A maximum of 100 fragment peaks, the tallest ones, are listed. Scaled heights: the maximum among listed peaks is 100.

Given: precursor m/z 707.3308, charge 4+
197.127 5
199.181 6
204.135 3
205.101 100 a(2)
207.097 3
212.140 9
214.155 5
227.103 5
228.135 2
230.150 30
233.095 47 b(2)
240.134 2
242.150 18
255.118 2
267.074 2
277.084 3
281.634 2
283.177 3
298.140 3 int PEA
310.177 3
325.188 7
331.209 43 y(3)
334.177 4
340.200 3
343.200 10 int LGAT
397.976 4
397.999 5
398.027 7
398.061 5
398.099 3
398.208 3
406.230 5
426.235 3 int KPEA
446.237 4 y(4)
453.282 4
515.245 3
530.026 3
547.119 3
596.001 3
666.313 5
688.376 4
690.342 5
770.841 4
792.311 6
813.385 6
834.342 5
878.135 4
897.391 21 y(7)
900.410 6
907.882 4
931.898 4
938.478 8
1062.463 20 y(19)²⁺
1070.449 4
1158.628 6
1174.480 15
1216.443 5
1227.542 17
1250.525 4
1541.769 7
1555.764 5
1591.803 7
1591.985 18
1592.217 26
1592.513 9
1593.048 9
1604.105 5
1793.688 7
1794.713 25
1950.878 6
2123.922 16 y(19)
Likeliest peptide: TMLGATKPEASC(cam)PGSIRGDYC(cam)QDVGR
Chance of being right: 0.60
Observed mass: 2825.294 Da
Likely interfering peptide: QLNC(cam)SFMETSAK, 2+, precursor 708.32. Ions: b(2) (242.150); y(4) (406.230); y(6) (666.313); y(7) (813.385); y(8) (900.410); y(10) (1174.480)

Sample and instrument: This sample is of Schistosoma mansoni origin. The sample: material: esophageal fragment; time: adult, 45 days after mouse infection. Protein digestion was performed with trypsin.